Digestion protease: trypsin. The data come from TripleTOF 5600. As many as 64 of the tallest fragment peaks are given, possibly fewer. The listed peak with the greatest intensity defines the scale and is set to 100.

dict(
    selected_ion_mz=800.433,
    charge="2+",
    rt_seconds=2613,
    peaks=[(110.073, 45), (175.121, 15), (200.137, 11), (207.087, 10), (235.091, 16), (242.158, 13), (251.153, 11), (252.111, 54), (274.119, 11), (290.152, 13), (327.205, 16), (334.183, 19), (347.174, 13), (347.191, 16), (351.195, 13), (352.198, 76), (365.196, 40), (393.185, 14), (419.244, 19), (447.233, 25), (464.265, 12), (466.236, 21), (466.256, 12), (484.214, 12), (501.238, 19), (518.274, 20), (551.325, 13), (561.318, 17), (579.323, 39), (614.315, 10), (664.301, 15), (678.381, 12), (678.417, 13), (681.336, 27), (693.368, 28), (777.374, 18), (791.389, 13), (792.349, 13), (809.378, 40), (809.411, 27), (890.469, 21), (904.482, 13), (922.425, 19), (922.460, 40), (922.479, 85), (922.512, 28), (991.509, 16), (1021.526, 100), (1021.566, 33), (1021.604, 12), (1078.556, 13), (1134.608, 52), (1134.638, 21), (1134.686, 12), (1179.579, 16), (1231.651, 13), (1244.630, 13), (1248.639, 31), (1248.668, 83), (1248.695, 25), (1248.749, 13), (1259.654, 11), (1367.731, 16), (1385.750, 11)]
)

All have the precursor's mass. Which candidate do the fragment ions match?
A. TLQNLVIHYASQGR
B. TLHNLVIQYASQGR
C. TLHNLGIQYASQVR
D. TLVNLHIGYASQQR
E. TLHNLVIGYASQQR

B (TLHNLVIQYASQGR).

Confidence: very high, 99%
Peak identities: 110.073 (imm. H); 175.121 (y1); 251.153 (internal LH); 252.111 (internal HN); 327.205 (internal NLV); 334.183 (b3-H2O); 352.198 (b3); 365.196 (internal LHN); 447.233 (y4); 464.265 (internal HNLV); 466.236 (b4); 501.238 (y5-NH3); 518.274 (y5); 561.318 (b5-H2O); 579.323 (b5); 664.301 (y6-NH3); 678.381 (b6); 681.336 (y6); 693.368 (y12++); 791.389 (y7-H2O); 792.349 (y7-NH3); 809.378 (y7); 922.479 (y8); 1021.526 (y9); 1134.638 (y10); 1231.651 (y11-NH3); 1248.668 (y11); 1367.731 (y12-H2O); 1385.750 (y12)